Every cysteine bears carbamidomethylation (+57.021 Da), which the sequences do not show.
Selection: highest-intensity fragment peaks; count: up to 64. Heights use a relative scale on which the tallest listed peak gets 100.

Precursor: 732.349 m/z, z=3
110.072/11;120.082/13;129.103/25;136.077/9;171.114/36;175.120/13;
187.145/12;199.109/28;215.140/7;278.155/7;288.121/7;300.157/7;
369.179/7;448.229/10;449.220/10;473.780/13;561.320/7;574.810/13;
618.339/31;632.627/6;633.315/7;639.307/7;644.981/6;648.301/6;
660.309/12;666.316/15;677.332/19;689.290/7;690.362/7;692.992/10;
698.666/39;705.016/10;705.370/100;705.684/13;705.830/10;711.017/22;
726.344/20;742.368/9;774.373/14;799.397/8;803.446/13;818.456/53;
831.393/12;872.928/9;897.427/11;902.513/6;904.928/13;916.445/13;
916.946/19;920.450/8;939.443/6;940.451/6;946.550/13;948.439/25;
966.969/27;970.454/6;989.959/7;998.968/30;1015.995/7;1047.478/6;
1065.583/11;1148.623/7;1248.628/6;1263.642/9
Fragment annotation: y1 (175.120); y3 (448.229); y4 (561.320); y5 (618.339); y6 (705.370); y7 (818.456); y8 (946.550); y8^2 (473.780); y10 (1148.623); y10^2 (574.810); y11 (1263.642); y13^2 (774.373); y14^2 (831.393); y15^2 (904.928); y16^2 (948.439); y16^3 (632.627); y17^2 (998.968); y17^3 (666.316); y18^3 (698.666); b2 (199.109); b3 (300.157); b6 (648.301); b12^2 (689.290); y13-64^2 (742.368); y14-64^2 (799.397); y15-64^2 (872.928); y16-64^2 (916.445); y16-18^2 (939.443); y17-64^2 (966.969); y17-18^2 (989.959); b4-18 (369.179); a2 (171.114); p-64^3 (711.017); p-18^3 (726.344); imm(H) (110.072); imm(F) (120.082); y16-64^2+i (916.946)
Suggested sequence: TPTSFNHM(+15.99)DSDKLSGLWSR
Confidence: 99%
Mods: oxidation on M8
Elemental formula: C94H143N27O32S
Cleavages seen: 15 of 18
Neutral mass: 2194.025 Da
Residues the ladder does not order: H7-M8, S10-D11, W17-S18

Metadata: This sample is of Homo sapiens origin. Fragmentation: HCD.